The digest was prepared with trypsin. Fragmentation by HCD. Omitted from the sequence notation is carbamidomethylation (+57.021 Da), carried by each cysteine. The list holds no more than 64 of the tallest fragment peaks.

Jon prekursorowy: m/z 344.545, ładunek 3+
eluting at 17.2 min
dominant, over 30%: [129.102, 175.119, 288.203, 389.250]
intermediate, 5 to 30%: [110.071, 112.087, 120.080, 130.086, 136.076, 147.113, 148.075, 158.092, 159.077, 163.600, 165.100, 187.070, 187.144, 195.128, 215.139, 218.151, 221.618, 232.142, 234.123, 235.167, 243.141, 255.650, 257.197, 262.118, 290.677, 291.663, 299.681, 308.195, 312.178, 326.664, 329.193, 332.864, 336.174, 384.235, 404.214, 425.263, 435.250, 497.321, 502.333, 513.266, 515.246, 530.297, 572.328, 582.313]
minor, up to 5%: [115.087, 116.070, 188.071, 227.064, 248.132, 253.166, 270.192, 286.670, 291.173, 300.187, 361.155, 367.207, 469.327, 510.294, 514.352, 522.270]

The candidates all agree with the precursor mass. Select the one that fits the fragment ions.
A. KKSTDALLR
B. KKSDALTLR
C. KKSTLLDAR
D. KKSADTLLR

The answer is B.

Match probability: 0.99
Peak labels: y3 at 389.250, y1 at 175.119, b2 2+ at 129.102, y2 at 288.203, b5 at 530.297, y4 at 502.333, y1-NH3 at 158.092, b5-NH3 at 513.266, y3 2+ at 195.128, b4-NH3 2+ at 221.618, imm(R-NH3) at 112.087, b2 at 257.197, y2-H2O at 270.192